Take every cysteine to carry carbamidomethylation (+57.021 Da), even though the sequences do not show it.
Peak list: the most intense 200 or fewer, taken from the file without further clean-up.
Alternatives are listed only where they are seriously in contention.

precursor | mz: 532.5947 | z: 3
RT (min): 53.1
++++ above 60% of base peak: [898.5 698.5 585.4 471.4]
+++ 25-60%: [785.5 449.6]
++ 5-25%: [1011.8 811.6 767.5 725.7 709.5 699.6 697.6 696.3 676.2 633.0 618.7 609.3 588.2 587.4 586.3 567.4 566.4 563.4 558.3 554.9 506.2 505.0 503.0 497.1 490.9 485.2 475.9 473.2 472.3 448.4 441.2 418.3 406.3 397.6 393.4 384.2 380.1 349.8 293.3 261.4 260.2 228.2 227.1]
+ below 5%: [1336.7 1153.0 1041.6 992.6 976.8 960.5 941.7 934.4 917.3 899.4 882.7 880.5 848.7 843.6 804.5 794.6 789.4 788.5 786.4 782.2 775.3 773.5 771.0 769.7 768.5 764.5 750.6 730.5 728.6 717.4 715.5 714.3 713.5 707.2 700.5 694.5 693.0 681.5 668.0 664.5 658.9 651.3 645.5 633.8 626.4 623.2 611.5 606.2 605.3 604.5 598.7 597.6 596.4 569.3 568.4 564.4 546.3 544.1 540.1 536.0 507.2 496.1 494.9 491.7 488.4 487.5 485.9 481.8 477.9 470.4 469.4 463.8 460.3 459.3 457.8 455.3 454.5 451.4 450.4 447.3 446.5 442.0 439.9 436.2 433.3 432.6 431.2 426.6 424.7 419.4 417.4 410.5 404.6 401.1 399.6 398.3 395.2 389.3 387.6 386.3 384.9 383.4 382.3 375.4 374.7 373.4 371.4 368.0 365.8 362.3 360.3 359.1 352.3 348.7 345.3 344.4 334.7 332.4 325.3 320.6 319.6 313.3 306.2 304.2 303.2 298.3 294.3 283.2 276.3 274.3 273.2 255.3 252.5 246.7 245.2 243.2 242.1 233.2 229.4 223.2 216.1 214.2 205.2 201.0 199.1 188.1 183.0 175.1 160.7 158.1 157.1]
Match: YRQHP[Oxidation]SNFQFQK, probability 90%
Modifications: oxidation on P5; Formula: C72H102N22O20; Precursor mass error: -1.1 ppm; Explained intensity: 40%; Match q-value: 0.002; Precursor neutral mass: 1594.762 Da
Fragment annotation: b4 at 585.4; y7 at 898.5; b5 at 698.5; y7(2+) at 449.6; b6 at 785.5; y8(2+) at 506.2; b11(2+) at 725.7; b6-18 at 767.5; b5 13C at 699.6; y6 at 811.6; b6-18(2+) at 384.2; b5(2+) or b8(3+) at 349.8; y6(2+) at 406.3; b4 13C at 586.3; b4-18 at 567.4; b3 at 448.4; b6-18 13C at 768.5; b6 13C at 786.4; b4-18 13C at 568.4

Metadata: The sample was taken from Sus scrofa domesticus. Enzymatic digestion was performed using trypsin. Instrument = LTQ Orbitrap Velos; fragmentation = CID. Fragment tolerance: 0.5 m/z.